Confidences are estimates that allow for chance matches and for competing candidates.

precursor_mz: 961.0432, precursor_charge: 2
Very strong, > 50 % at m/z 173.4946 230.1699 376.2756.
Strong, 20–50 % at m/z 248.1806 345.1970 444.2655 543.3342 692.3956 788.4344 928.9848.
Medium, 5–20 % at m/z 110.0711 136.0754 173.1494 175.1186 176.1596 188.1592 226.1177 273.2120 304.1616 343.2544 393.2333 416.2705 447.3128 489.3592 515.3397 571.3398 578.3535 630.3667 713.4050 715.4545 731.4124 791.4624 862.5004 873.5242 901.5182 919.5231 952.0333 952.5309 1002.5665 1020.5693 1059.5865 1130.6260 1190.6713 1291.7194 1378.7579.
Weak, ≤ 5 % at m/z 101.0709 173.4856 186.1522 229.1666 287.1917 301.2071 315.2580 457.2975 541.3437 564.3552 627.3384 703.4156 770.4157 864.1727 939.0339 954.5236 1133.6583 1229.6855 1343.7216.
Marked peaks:
m/z 376.2756: y(1) +K[TMT6plex]
m/z 447.3128: y(2) +A
m/z 578.3535: y(3) +M
m/z 692.3956: y(4) +N
m/z 791.4624: y(5) +V
m/z 862.5004: y(6) +A
m/z 919.5231: y(7) +G
m/z 1020.5693: y(8) +T
m/z 1133.6583: y(9) +L
m/z 1190.6713: y(10) +G
m/z 1291.7194: y(11) +T
m/z 1378.7579: y(12) +S
m/z 345.1970: b(1) +[TMT6plex]-D
m/z 444.2655: b(2) +V
m/z 543.3342: b(3) +V
m/z 630.3667: b(4) +S
m/z 731.4124: b(5) +T
m/z 788.4344: b(6) +G
m/z 901.5182: b(7) +L
m/z 1002.5665: b(8) +T
m/z 1059.5865: b(9) +G
m/z 1130.6260: b(10) +A
m/z 1229.6855: b(11) +V
m/z 713.4050: b(5)-H2O
m/z 416.2705: a(2)
m/z 515.3397: a(3)
m/z 703.4156: a(5)
m/z 873.5242: a(7)
m/z 952.0333: precursor-H2O++
m/z 952.5309: precursor-NH3++
m/z 230.1699: intact tag
Call: [TMT6plex]-DVVSTGLTGAVNMAK[TMT6plex]
P(correct): 0.99
Also possible: none in contention
Modifications: a TMT 6/10/11-plex tag on the N-terminus and a TMT 6/10/11-plex tag on K15 | Formula: C77[13C]8H147N19[15N]2O26S | Monoisotopic mass: 1920.0756 Da

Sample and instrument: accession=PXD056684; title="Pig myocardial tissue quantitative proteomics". Material from Sus scrofa domesticus was analysed. Sample conditions: strain: Large White; material: myocardial tissue. Peptides were produced with trypsin as the protease. Instrument used: Orbitrap Fusion. Fragmentation used: HCD.